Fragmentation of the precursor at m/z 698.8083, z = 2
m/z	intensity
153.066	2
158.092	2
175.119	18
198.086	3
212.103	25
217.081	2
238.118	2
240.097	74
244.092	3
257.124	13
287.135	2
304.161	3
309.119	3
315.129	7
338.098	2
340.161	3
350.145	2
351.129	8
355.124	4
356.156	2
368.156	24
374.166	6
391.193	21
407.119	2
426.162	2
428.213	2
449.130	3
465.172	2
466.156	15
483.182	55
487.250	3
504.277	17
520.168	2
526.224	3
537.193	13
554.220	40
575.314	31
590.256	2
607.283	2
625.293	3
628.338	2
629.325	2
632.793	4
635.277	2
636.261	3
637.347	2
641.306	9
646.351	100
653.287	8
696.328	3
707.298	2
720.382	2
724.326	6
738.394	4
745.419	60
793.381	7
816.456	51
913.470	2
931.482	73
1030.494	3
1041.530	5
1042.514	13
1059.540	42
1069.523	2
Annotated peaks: 175.119 (y1 +R) | 304.161 (y2 +E) | 391.193 (y3 +S) | 504.277 (y4 +L) | 575.314 (y5 +A) | 646.351 (y6 +A) | 745.419 (y7 +V) | 816.456 (y8 +A) | 931.482 (y9 +D) | 1059.540 (y10 +Q) | 158.092 (y1-NH3) | 287.135 (y2-NH3) | 374.166 (y3-NH3) | 487.250 (y4-NH3) | 628.338 (y6-H2O) | 629.325 (y6-NH3) | 913.470 (y9-H2O) | 1041.530 (y10-H2O) | 1042.514 (y10-NH3) | 240.097 (b2-H3PO4) | 368.156 (b3-H3PO4) | 483.182 (b4-H3PO4) | 554.220 (b5-H3PO4) | 653.287 (b6-H3PO4) | 724.326 (b7-H3PO4) | 217.081 (internal SE) | 244.092 (internal QD) | 257.124 (internal QQ) | 315.129 (internal QDA)
Top candidate: (+42.01)-S(+79.97)QQDAVAALSER
Estimated confidence: high
Competing matches: none
Calculated mass: 1395.6031 Da
Precursor mass error: -0.8 ppm
Matched intensity: 82%
Bonds covered: 10 of 11
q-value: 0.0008
Measured neutral mass: 1395.602 Da
Residues the ladder does not order: S1-Q2

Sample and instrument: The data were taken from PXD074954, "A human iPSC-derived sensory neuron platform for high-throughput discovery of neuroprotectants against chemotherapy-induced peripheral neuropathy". Sample from Homo sapiens. Sample details: run type: fraction series; extract: Fe-NTA phosphopeptide enrichment; fraction: 5. The peptides result from digestion with trypsin. Run on Orbitrap Ascend, fragmented with HCD.